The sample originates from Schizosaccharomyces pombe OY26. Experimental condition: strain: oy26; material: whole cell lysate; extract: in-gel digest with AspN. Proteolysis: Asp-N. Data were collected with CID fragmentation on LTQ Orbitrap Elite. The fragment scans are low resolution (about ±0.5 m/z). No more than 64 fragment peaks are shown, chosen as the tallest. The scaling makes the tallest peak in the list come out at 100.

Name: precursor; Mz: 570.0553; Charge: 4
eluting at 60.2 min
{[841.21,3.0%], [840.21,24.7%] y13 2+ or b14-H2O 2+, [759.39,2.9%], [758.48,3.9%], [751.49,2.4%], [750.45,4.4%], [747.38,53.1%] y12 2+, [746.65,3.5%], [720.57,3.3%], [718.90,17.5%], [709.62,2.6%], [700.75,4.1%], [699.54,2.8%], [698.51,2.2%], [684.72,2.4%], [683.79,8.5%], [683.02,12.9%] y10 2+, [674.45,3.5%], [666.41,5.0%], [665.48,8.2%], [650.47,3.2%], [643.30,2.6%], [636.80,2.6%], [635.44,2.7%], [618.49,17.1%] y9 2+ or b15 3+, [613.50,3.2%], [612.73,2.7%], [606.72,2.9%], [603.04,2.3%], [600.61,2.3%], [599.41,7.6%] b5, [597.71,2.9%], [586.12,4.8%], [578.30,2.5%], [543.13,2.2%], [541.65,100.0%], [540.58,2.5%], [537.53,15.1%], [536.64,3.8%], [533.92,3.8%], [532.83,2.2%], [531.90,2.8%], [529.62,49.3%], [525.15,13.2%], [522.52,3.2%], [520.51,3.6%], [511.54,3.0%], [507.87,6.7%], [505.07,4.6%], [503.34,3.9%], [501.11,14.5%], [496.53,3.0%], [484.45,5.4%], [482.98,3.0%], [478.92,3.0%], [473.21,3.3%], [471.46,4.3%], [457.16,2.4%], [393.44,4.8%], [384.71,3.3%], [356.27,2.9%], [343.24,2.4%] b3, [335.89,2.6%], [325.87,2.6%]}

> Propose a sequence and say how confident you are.
DARKKWGAEQVQIWRRSY - high

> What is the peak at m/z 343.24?
m/z 343.24 represents b3, namely the first 3 residues (DAR), charge 1+.

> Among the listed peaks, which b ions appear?
b3 and b5.

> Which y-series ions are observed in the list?
y10 and y12.